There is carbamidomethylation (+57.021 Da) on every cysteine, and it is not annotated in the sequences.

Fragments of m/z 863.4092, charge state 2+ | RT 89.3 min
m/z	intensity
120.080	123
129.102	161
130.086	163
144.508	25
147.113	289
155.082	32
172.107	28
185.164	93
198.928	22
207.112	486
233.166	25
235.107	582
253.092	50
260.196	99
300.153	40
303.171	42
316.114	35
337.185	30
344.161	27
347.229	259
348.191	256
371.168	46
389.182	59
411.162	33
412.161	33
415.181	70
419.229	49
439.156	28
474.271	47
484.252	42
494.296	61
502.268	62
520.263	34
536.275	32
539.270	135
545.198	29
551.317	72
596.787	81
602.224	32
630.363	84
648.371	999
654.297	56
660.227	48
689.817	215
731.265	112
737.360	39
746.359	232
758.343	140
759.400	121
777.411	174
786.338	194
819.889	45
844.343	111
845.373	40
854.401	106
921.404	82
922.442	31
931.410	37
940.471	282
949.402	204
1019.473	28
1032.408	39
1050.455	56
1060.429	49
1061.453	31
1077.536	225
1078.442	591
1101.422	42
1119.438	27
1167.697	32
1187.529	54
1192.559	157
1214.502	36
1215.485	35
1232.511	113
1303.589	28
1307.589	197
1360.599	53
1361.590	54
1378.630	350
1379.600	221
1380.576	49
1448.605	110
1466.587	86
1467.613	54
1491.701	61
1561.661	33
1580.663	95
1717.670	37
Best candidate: SFIADDHYEPGFSLK [0.99]
PTMs: none; Matched intensity: 83%; Backbone bonds with an ion: 14 of 14; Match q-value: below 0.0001; Source protein: 3-hydroxyisobutyrate dehydrogenase (BATR1942_02815, A0ABM5LUM6); Protein positions: 223-237; Organism: Bacillus atrophaeus; Residues the ladder does not order: none
Fragment ions:
m/z 147.11: y1
m/z 260.20: y2
m/z 347.23: y3
m/z 494.30: y4
m/z 551.32: y5
m/z 648.37: y6
m/z 777.41: y7
m/z 940.47: y8
m/z 1077.54: y9
m/z 539.27: y9^2
m/z 1192.56: y10
m/z 596.79: y10^2
m/z 1307.59: y11
m/z 654.30: y11^2
m/z 1378.63: y12
m/z 689.82: y12^2
m/z 1491.70: y13
m/z 746.36: y13^2
m/z 819.89: y14^2
m/z 235.11: b2
m/z 348.19: b3
m/z 419.23: b4
m/z 786.34: b7
m/z 949.40: b8
m/z 1078.44: b9
m/z 1232.51: b11
m/z 1379.60: b12
m/z 129.10: y1-H2O
m/z 130.09: y1-NH3
m/z 630.36: y6-H2O
m/z 759.40: y7-H2O
m/z 737.36: y13-H2O^2
m/z 1060.43: b9-H2O
m/z 1214.50: b11-H2O
m/z 1361.59: b12-H2O
m/z 1448.61: b13-H2O
m/z 207.11: a2
m/z 758.34: a7
m/z 921.40: a8
m/z 1050.46: a9
m/z 854.40: prec-H2O^2
m/z 155.08: internal PG
m/z 253.09: internal DH
m/z 300.15: internal IAD
m/z 389.18: internal PGFS
m/z 415.18: internal IADD
m/z 439.16: internal ADDH
m/z 502.27: internal PGFSL
m/z 545.20: internal DHYE
m/z 120.08: immonium F

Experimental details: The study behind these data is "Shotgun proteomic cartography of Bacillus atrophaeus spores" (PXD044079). Organism(s): Bacillus atrophaeus ATCC 9372. Conditions of this sample: strain: ATCC 9372; material: spores; extract: SDS-PAGE single band, trypsin digest. Digestion: trypsin. Instrument for these spectra: Q Exactive HF.